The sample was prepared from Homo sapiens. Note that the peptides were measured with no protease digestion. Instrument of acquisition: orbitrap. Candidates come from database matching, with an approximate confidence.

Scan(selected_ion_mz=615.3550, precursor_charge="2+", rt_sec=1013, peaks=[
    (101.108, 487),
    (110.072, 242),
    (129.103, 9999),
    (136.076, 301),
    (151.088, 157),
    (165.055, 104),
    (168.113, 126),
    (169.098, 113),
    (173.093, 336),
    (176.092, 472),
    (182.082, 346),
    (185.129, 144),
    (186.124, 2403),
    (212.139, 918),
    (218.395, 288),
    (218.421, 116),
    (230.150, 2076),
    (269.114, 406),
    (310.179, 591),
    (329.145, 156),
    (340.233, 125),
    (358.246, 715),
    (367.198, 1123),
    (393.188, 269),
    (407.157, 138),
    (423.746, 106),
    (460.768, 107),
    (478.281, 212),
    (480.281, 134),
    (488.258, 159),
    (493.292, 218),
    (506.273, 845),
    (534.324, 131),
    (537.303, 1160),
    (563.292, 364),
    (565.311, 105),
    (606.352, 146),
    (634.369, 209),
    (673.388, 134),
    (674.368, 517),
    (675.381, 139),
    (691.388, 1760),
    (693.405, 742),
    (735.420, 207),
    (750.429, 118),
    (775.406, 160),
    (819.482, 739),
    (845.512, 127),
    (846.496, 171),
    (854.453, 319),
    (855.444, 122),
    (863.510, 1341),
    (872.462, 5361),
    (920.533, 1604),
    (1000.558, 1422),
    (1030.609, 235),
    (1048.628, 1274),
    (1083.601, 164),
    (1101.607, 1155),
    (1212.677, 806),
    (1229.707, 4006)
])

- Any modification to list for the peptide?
  No modifications to list.

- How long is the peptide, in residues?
  Number of residues: 11.

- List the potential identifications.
  KTKPTHGIGKY
Confidence: 99%

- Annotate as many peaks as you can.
  182.082 = y1+, 310.179 = y2+, 367.198 = y3+, 480.281 = y4+, 537.303 = y5+, 674.368 = y6+, 775.406 = y7+, 872.462 = y8+, 1000.558 = y9+, 1101.607 = y10+, 230.150 = b2+, 358.246 = b3+, 693.405 = b6+, 750.429 = b7+, 863.510 = b8+, 920.533 = b9+, 460.768 = b9++, 1048.628 = b10+, 854.453 = y8-H2O+, 855.444 = y8-NH3+, 1083.601 = y10-H2O+, 212.139 = b2-H2O+, 340.233 = b3-H2O+, 423.746 = b8-NH3++, 1030.609 = b10-H2O+, 101.108 = a1+, 606.352 = precursor-H2O++, 1229.707 = precursor+, 186.124 = int GK, 393.188 = int PTHG, 506.273 = int PTHGI, 563.292 = int PTHGIG, 110.072 = imm(H), 136.076 = imm(Y)